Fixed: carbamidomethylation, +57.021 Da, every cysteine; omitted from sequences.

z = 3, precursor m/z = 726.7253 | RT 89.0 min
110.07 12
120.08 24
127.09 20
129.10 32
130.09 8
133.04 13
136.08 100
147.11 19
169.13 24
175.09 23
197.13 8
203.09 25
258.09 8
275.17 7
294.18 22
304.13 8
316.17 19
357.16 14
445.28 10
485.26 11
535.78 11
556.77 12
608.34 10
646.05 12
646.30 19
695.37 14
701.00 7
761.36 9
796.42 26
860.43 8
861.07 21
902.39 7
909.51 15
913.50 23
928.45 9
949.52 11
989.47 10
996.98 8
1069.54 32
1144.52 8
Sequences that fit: {"AMLIKPVCPVCLTSYGIQK": 0.99}
Modified residues: only the fixed ones; Molecular formula: C97H164N24O26S3; Calculated monoisotopic mass: 2177.1411 Da; Intensity explained: 65%; Cleavages seen: 11 of 18; Source protein: E3 ubiquitin-protein ligase DTX3L (Dtx3l, Q3UIR3); Position in protein: 597-615; Measured neutral mass: 2177.154 Da; Stretches of unproven order: A1-M2, I4-C8, P9-V10, G16-I17
Fragment assignments: {"147.11": "y1", "275.17": "y2", "445.28": "y4", "608.34": "y5", "695.37": "y6", "796.42": "y7", "909.51": "y8", "1069.54": "y9", "203.09": "b2", "316.17": "b3", "913.50": "b8", "129.10": "y1-H2O", "130.09": "y1-NH3", "175.09": "a2", "169.13": "int PV-CO", "197.13": "int PV", "258.09": "int CP", "357.16": "int PVC", "485.26": "int KPVC", "133.04": "imm(C(cam))", "136.08": "imm(Y)"}

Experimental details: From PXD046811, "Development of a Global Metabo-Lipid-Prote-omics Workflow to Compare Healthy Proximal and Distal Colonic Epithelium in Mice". In terms of species, the sample is from Mus musculus. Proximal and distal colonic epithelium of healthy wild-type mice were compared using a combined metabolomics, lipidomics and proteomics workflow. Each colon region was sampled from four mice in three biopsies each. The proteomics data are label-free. Sample details: genotype: wild type; health: healthy. The proteins were cleaved with trypsin. Measured on Q Exactive HF-X (HCD).